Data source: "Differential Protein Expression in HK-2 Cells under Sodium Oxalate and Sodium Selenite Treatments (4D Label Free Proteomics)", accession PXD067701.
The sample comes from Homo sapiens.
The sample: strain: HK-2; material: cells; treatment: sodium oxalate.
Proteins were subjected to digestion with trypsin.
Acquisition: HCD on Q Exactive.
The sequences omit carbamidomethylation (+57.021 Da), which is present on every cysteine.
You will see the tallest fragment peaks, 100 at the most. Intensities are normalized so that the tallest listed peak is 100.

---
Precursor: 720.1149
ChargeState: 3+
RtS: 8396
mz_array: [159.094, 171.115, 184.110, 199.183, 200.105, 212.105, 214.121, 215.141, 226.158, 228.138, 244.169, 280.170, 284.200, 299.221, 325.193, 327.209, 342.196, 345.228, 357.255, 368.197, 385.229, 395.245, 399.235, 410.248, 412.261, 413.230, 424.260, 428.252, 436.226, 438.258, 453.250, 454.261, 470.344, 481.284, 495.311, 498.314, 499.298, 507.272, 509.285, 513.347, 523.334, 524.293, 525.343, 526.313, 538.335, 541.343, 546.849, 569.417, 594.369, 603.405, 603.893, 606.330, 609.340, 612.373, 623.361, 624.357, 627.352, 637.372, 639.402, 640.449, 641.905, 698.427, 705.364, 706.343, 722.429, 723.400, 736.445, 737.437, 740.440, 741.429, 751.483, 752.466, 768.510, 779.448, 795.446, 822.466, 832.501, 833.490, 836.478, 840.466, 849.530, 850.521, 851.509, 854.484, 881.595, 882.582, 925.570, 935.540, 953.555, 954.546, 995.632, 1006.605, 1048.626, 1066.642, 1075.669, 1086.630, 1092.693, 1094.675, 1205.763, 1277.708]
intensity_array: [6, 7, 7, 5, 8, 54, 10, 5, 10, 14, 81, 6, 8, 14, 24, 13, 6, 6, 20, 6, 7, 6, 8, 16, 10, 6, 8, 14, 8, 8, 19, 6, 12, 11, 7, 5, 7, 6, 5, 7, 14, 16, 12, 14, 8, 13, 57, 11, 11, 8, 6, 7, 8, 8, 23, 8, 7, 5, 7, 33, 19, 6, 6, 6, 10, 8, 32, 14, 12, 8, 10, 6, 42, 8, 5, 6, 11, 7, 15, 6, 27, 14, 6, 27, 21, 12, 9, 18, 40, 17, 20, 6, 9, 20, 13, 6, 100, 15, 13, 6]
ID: LGGVTIAQGGVLPNIQAVLLPK, probability 0.99
Modifications: none; Monoisotopic mass: 2157.2885 Da; Backbone bonds with an ion: 18 of 21; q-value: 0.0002; Precursor neutral mass: 2157.323 Da
Peak assignments:
244.169,y2+
357.255,y3+
470.344,y4+
569.417,y5+
640.449,y6+
768.510,y7+
881.595,y8+
995.632,y9+
498.314,y9++
1092.693,y10+
546.849,y10++
1205.763,y11+
171.115,b2+
228.138,b3+
327.209,b4+
428.252,b5+
541.343,b6+
612.373,b7+
740.440,b8+
854.484,b10+
953.555,b11+
1066.642,b12+
226.158,y2-H2O+
751.483,y7-NH3+
1075.669,y10-NH3+
538.335,y10-NH3++
410.248,b5-H2O+
523.334,b6-H2O+
594.369,b7-H2O+
722.429,b8-H2O+
779.448,b9-H2O+
836.478,b10-H2O+
935.540,b11-H2O+
1048.626,b12-H2O+
513.347,a6+
184.110,internal-PN-CO
200.105,internal-AQ
212.105,internal-PN
214.121,internal-GGV
215.141,internal-TI
284.200,internal-AVL
325.193,internal-LPN
412.261,internal-IQAV
424.260,internal-VLPN
453.250,internal-PNIQ
524.293,internal-PNIQA
623.361,internal-PNIQAV